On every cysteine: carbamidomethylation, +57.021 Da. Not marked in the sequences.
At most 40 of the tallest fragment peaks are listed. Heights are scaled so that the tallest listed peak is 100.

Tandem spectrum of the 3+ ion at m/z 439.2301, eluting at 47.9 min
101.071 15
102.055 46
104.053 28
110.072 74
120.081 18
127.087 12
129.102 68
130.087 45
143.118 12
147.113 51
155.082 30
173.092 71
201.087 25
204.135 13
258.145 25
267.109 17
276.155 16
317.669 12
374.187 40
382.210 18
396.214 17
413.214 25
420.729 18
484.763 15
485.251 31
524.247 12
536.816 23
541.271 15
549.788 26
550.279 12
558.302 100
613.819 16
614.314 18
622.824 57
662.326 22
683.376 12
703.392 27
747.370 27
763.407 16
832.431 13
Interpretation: AEFRSALQHEK 0.99
Calculated monoisotopic mass: 1314.6680 Da; Precursor mass error: +0.3 ppm; Matched intensity: 68%; Species: Homo sapiens; Neutral mass: 1314.668 Da
Peak annotations: y_9^2 = 558.302 | immonium H = 110.072 | a_2 = 173.092 | y_1-H2O = 129.102 | y_10^2 = 622.824 | y_1 = 147.113 | immonium E = 102.055 | y_1-NH3 = 130.087 | y_9-NH3^2 = 549.788 | y_2-H2O = 258.145 | y_3 = 413.214 | b_2 = 201.087 | b_6 = 662.326 | y_10-NH3^2 = 614.314 | immonium F = 120.081 | internal-HE = 267.109 | y_2 = 276.155 | y_10-H2O^2 = 613.819 | y_4 = 541.271 | immonium Q = 101.071 | y_8^2 = 484.763 | y_4-NH3 = 524.247

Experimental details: The sample derives from Homo sapiens. Experimental condition: method: Q Exactive, LC-MS/MS. Digestion enzyme: trypsin. Fragmented by HCD.